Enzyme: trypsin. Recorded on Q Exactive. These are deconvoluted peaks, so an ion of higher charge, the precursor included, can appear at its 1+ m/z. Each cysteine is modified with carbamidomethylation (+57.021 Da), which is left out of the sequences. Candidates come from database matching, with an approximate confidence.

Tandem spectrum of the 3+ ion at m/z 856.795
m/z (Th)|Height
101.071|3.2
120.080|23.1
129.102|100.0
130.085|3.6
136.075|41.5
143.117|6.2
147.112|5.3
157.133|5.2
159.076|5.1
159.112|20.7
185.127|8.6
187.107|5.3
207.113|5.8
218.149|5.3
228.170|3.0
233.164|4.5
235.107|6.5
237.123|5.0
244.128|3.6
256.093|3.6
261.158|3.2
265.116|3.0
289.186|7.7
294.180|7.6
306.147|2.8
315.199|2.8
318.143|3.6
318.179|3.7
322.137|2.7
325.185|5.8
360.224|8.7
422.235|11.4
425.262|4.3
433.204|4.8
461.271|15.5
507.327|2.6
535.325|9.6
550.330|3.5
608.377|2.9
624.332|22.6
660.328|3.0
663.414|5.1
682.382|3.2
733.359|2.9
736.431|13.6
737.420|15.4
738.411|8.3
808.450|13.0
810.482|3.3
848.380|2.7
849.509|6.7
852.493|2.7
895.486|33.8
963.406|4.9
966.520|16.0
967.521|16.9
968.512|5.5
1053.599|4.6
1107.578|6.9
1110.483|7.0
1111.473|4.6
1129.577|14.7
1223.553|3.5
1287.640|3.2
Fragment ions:
147.112 → y1 +K
218.149 → y2 +A
289.186 → y3 +A
360.224 → y4 +A
187.107 → b2 +SV
315.199 → b3 +K
608.377 → b6 +PPV
736.431 → b7 +Q
849.509 → b8 +L
425.262 → b8++
1053.599 → b10 +FG
129.102 → y1-H2O
130.085 → y1-NH3
159.112 → a2
294.180 → internal-PPV
318.179 → internal-LFG
322.137 → internal-GTY
325.185 → internal-PVQ
422.235 → internal-PPVQ
535.325 → internal-PPVQL
101.071 → imm(Q)
120.080 → imm(F)
136.075 → imm(Y)
ID: SVKPPVQLFGLEGTYASALYSAAAK
Assignment confidence: good
Elemental formula: C119H186N28O35
Theoretical neutral mass: 2567.3635 Da
Cleavages seen: 10 of 24
Protein: ATP synthase subunit 5, mitochondrial (DASC09_032150, A0AAV5QLQ5)
Order not fixed by the main ion series: S1-V2, P4-V6, F9-G10, L11-S21